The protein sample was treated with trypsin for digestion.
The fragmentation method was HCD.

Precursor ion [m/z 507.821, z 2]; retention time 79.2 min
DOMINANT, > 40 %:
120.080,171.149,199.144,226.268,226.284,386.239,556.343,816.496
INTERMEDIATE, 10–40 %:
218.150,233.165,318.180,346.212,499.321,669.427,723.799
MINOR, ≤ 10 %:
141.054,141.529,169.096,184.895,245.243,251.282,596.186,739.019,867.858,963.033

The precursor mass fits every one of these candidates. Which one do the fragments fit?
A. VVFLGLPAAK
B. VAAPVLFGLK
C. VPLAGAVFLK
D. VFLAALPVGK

Select A (VVFLGLPAAK).

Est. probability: 0.99
Ions assigned: 171.149: a2; 386.239: y4; 556.343: y6; 120.080: Imm-F; 816.496: y8; 199.144: b2; 669.427: y7; 318.180: FLG internal; 218.150: y2; 346.212: b3; 499.321: y5; 169.096: PA internal